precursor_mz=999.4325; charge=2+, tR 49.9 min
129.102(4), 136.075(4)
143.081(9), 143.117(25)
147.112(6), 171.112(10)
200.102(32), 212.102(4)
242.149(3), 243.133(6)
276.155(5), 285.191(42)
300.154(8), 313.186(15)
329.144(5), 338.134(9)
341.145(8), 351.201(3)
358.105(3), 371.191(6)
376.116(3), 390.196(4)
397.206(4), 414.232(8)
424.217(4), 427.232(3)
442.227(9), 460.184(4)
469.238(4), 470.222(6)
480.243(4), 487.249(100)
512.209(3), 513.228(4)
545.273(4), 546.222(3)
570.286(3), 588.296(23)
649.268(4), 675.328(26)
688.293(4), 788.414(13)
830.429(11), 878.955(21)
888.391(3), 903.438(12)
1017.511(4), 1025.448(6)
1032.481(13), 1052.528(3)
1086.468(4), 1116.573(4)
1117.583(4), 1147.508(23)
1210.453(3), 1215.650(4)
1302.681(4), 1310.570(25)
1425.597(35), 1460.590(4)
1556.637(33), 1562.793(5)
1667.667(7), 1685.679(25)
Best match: AAGIEMDYDEDLSTPNEK (0.99)
Mods: none; Elemental formula: C83H128N20O35S; Mass error: -3.4 ppm; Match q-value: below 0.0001; Protein: Aspartate--tRNA ligase, cytoplasmic (LOC116299569, A0A6P8IAA1); Residues: 431-448; Neutral mass: 1996.850 Da
Peak assignments: y4+ = 487.25 | a4+ = 285.19 | y12+ = 1425.60 | y13+ = 1556.64 | b3+ = 200.10 | y6+ = 675.33 | int. GI-CO = 143.12 | y11+ = 1310.57 | y14+ = 1685.68 | y10+ = 1147.51 | y5+ = 588.30 | b4+ = 313.19 | y7+ = 788.41 | y9+ = 1032.48 | y8+ = 903.44 | int. GI = 171.11 | b5+ = 442.23 | b2+ = 143.08 | int. PNE = 341.15 | a5+ = 414.23 | int. GIE = 300.15 | y14-H2O+ = 1667.67 | int. AGIE = 371.19 | int. IE = 243.13 | y1+ = 147.11 | y4-NH3+ = 470.22 | y2+ = 276.16 | y3+ = 390.20 | b5-H2O+ = 424.22 | Imm-Y = 136.08 | y1-H2O+ = 129.10 | int. PN = 212.10 | y4-H2O+ = 469.24 | b7+ = 688.29 | int. AGI = 242.15 | b11+ = 1210.45 | int. EMD = 376.12 | y5-H2O+ = 570.29 | int. EMD-H2O = 358.11

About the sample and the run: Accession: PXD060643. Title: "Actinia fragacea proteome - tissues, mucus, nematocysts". Species sampled: Actinia fragacea. Sample conditions: material: nematocysts; extract: SDT buffer protein extract, trypsin digest. The peptides result from digestion with trypsin. Acquired on Q Exactive HF.